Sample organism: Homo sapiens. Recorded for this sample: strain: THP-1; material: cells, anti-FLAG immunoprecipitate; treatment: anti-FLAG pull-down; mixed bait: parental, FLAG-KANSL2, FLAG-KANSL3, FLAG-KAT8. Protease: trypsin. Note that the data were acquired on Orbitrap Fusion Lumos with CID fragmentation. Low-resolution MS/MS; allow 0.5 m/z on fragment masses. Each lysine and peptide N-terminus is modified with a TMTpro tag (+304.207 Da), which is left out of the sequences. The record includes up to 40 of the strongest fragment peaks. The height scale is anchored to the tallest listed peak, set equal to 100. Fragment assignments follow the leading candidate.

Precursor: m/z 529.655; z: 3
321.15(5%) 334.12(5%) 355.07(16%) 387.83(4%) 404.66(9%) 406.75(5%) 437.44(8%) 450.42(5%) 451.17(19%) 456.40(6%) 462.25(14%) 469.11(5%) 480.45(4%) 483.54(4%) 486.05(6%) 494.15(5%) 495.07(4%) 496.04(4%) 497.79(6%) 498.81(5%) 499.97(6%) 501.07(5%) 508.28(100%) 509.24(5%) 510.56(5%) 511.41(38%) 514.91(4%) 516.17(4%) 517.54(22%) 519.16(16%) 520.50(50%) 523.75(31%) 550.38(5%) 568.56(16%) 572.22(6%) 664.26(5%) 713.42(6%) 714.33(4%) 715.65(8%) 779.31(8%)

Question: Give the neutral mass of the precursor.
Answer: M = (m/z − 1.00728) × 3 = 1585.943 Da.

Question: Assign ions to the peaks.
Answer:
- 451.17: y1 +K
- 550.38: y2 +V
- 664.26: y3 +N
- 779.31: y4 +D
- 508.28: y6^2+ +HV
- 572.22: b3 +GPI
- 355.07: b4^2+ +H
- 404.66: b5^2+ +V
- 462.25: b6^2+ +D
- 519.16: b7^2+ +N
- 568.56: b8^2+ +V
- 334.12: a1
- 523.75: precursor-H2O^3+

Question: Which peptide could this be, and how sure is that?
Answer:
* GPIHVDNVK: 0.99